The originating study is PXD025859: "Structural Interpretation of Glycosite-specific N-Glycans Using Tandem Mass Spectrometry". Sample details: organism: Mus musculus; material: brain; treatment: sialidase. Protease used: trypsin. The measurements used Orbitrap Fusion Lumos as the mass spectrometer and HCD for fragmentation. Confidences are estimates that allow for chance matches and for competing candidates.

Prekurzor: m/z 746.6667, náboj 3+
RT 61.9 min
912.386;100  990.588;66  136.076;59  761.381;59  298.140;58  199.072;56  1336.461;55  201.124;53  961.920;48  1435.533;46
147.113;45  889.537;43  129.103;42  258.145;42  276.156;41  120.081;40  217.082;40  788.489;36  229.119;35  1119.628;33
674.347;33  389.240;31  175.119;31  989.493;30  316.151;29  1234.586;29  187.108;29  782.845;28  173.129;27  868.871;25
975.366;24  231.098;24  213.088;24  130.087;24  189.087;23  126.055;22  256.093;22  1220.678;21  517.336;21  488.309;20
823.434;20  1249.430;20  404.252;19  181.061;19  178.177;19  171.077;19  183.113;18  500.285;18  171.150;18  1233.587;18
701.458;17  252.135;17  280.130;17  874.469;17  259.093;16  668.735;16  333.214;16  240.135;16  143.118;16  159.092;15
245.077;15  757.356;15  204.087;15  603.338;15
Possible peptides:
* ESVVSGDDRAEEDMDDVLEK: 99%
PTMs: none
Elemental formula: C89H144N24O41S
From protein: Microtubule-associated protein 1B (Map1b, P14873)
Position in protein: 988-1007
Observed mass: 2236.978 Da
Residues whose order the peaks leave open: E1-S2, G6-D7, D8-D15
Peaks accounted for:
912.386	y(16)^2+
298.140	b(3)-18
199.072	b(2)-18
961.920	y(17)^2+
147.113	y(1)
129.103	y(1)-18
258.145	y(2)-18
276.156	y(2)
217.082	b(2)
389.240	y(3)
316.151	b(3)
782.845	y(13)^2+
868.871	y(15)^2+
130.087	y(1)-17
189.087	a(2)
488.309	y(4)
603.338	y(5)